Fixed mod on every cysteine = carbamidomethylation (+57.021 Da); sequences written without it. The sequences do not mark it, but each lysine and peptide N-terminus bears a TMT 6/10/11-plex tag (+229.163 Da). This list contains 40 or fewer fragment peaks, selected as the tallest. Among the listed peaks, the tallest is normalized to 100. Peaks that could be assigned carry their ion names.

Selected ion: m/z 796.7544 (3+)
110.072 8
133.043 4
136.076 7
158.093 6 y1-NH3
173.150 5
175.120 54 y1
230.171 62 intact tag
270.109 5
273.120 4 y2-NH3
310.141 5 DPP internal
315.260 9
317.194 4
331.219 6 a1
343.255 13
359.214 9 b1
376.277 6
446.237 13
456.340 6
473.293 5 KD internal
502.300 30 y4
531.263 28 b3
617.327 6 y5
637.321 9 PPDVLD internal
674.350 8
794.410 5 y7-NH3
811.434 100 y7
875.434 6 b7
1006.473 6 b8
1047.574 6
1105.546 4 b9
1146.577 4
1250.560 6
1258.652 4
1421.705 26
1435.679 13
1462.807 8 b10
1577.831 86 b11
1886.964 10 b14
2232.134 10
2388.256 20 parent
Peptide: EGDVTSGMVKDPPDVLDR (prob. 99%)
Modified residues: only the fixed ones | Molecular formula: C96[13C]8H172N24[15N]2O35S | Calculated mass: 2387.2408 Da | Precursor error: +0.2 ppm | Intensity explained: 75% | Cleavages seen: 10 of 17 | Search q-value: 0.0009 | Protein: Zinc finger RNA-binding protein (ZFR, Q96KR1) | Protein positions: 879-896

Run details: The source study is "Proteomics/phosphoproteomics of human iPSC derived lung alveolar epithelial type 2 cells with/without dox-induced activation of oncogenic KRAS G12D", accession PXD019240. The sample originates from Homo sapiens. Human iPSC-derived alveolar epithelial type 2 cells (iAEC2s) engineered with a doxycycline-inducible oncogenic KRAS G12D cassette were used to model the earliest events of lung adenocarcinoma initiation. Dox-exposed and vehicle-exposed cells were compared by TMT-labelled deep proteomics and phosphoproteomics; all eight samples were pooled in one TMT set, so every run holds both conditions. Recorded for this sample: strain: iPSC line with NKX2-1 GFP and SFTPC tdTomato reporters; material: iPSC-derived alveolar epithelial type 2 cells; genotype: doxycycline-inducible KRAS G12D in AAVS1; extract: whole proteome; tmt mix: doxycycline vs vehicle. The protease here was trypsin. The measurements were made on Q Exactive HF-X. The peak lists were processed by MaxQuant, which moves fragments of known charge to their 1+ m/z.